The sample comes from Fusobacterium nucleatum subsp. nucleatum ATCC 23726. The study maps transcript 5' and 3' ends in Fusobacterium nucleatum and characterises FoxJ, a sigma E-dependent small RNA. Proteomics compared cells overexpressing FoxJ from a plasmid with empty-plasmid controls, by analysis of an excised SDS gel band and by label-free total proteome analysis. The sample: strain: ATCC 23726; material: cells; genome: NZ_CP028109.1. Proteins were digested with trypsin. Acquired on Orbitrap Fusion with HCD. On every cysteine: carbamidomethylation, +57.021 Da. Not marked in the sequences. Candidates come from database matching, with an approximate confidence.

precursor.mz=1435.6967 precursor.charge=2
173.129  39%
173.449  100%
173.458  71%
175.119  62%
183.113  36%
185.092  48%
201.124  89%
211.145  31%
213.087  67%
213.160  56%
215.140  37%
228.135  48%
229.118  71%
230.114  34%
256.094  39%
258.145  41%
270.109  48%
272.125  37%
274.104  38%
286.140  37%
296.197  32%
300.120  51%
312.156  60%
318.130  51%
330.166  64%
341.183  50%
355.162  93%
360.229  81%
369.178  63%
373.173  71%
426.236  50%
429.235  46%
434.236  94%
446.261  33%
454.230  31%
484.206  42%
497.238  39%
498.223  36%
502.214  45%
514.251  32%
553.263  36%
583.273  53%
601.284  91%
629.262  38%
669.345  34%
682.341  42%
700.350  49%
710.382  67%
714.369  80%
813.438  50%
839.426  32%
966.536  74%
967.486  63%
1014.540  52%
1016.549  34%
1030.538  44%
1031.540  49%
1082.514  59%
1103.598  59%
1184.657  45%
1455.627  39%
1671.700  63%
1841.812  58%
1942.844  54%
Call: IVFIVSDLEVVDSADGNYTDAEEIEK
Certainty: about even
Neutral mass: 2869.379 Da
Peaks accounted for:
173.129  39% none
173.449  100% none
173.458  71% none
175.119  62% none
183.113  36% none
185.092  48% none
201.124  89% none
211.145  31% none
213.087  67% none
213.160  56% b(2)
215.140  37% none
228.135  48% none
229.118  71% none
230.114  34% none
256.094  39% none
258.145  41% y(2)-H2O
270.109  48% none
272.125  37% none
274.104  38% none
286.140  37% none
296.197  32% none
300.120  51% none
312.156  60% none
318.130  51% none
330.166  64% none
341.183  50% none
355.162  93% none
360.229  81% b(3)
369.178  63% none
373.173  71% none
426.236  50% none
429.235  46% none
434.236  94% none
446.261  33% none
454.230  31% none
484.206  42% none
497.238  39% none
498.223  36% none
502.214  45% none
514.251  32% none
553.263  36% none
583.273  53% none
601.284  91% none
629.262  38% none
669.345  34% none
682.341  42% none
700.350  49% y(6)-H2O
710.382  67% none
714.369  80% none
813.438  50% none
839.426  32% none
966.536  74% none
967.486  63% none
1014.540  52% none
1016.549  34% b(9)
1030.538  44% none
1031.540  49% none
1082.514  59% none
1103.598  59% none
1184.657  45% none
1455.627  39% none
1671.700  63% none
1841.812  58% none
1942.844  54% none